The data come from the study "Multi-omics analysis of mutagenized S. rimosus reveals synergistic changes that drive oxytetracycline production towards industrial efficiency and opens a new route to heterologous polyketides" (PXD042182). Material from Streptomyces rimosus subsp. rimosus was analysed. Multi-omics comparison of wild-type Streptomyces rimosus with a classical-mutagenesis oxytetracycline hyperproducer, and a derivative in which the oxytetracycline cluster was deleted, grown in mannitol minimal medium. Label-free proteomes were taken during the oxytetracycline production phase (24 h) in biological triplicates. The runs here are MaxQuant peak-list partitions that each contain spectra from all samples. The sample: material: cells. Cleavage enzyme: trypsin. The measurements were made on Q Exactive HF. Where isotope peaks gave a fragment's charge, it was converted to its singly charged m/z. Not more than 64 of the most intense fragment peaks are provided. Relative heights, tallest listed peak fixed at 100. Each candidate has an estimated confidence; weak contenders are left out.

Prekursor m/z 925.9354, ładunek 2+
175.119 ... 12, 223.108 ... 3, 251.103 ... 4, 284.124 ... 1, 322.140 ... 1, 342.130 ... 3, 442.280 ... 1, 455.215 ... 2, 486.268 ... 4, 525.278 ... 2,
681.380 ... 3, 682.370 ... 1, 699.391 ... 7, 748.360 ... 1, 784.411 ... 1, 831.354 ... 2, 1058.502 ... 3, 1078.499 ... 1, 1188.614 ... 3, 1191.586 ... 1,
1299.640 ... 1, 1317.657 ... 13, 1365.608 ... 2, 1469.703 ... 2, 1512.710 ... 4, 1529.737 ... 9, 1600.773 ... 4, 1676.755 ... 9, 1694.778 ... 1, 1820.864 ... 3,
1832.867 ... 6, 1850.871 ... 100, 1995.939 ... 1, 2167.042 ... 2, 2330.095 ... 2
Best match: SYAPDELFGGDGRPVDR [90%]
Modified residues: none
Monoisotopic mass: 1849.8595 Da
Precursor mass error: -1.8 ppm
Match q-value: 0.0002
Species: Streptomyces rimosus
Observed mass: 1849.856 Da
Peak assignments: 175.12 [y1], 223.11 [a2], 251.10 [b2], 284.12 [int. APD], 322.14 [b3], 342.13 [int. PDE], 455.22 [int. PDEL], 486.27 [y4], 681.38 [y6-H2O], 682.37 [y6-NH3], 699.39 [y6], 1058.50 [y10-NH3], 1188.61 [y11], 1299.64 [y12-H2O], 1317.66 [y12], 1365.61 [b13], 1512.71 [y14-NH3], 1529.74 [y14], 1600.77 [y15], 1676.76 [b16], 1850.87 [prec]